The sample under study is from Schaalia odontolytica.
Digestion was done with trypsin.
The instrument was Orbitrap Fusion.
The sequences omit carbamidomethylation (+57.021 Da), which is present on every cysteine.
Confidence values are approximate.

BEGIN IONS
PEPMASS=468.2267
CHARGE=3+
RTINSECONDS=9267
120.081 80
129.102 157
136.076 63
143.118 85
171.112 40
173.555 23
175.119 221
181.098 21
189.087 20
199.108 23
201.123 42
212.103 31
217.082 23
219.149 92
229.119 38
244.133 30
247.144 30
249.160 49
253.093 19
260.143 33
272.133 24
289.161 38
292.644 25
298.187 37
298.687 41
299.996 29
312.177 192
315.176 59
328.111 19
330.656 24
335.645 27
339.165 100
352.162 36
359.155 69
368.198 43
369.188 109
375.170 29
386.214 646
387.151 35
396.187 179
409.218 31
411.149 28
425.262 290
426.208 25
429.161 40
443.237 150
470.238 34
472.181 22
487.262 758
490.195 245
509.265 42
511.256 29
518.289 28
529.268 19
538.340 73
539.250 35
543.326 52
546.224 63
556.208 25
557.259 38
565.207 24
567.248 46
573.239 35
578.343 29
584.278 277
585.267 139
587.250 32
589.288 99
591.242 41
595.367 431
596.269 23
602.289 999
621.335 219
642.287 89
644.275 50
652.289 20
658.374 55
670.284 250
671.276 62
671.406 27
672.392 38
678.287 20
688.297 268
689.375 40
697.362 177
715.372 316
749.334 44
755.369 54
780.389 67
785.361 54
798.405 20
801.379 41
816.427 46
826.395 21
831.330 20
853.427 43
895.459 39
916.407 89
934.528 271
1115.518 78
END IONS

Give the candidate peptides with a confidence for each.
MKDDPTLDTPNR (confident, 98%)

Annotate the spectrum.
602.289,y5
487.262,y4
386.214,y3
715.372,y6
584.278,y5-H2O
688.297,b6
670.284,b6-H2O
490.195,b4
175.119,y1
697.362,y6-H2O
585.267,y5-NH3
369.188,y3-NH3
916.407,b8
359.155,KDD internal
671.276,b6-NH3
816.427,y7
201.123,LD-CO internal
801.379,b7
171.112,PT-CO internal
429.161,DDPT internal
895.459,y8-H2O
289.161,y2
229.119,LD internal
470.238,y4-NH3
260.143,b2
587.250,b5
212.103,PN internal
244.133,y4²⁺
375.170,b3
335.645,b6-H2O²⁺
292.644,y5-H2O²⁺
272.133,y2-NH3
217.082,DT internal
199.108,PT internal
472.181,b4-H2O
181.098,PT-H2O internal
798.405,y7-H2O
189.087,DT-CO internal
328.111,DDP internal

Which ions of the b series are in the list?
b2, b3, b4, b5, b6, b7 and b8.